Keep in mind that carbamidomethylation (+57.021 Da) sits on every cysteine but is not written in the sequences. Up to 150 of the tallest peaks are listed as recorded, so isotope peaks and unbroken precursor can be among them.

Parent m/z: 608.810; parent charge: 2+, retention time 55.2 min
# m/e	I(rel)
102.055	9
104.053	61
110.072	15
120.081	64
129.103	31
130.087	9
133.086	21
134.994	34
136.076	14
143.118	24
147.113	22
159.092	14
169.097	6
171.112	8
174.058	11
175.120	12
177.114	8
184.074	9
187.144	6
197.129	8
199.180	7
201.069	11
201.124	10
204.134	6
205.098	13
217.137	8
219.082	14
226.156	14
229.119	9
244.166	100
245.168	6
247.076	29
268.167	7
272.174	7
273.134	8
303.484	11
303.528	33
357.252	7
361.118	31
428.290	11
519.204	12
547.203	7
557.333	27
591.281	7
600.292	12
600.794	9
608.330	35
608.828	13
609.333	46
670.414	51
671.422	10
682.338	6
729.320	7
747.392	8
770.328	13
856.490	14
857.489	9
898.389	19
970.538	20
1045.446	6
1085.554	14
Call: MDNWLEALPK - secure
Modified residues: none
Formula: C55H85N13O16S
Explained intensity: 51%
Observed mass: 1215.605 Da
Residues the ladder does not order: none
Peaks accounted for: immonium E = 102.055 | immonium M = 104.053 | y1-H2O = 129.103 | y1-NH3 = 130.087 | y1 = 147.113 | immonium W = 159.092 | a2 = 219.082 | y2-H2O = 226.156 | y2 = 244.166 | y2 13C = 245.168 | b2 = 247.076 | y3 = 357.252 | b3 = 361.118 | y4 = 428.290 | a4 = 519.204 | b4 = 547.203 | y5 = 557.333 | parent-NH3++ = 600.292 | parent-NH3++ 13C = 600.794 | y6 = 670.414 | y6 13C = 671.422 | y7 = 856.490 | y7 13C = 857.489 | y8 = 970.538 | y9 = 1085.554

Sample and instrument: Species of origin: Cohnella sp. The sample: strain: 56 VKM B-36720; genome: JAZDQE000000000; material: culture supernatant (secretome); extract: in-gel tryptic digest. Peptides were produced with trypsin as the protease. Acquisition: HCD on Q Exactive HF.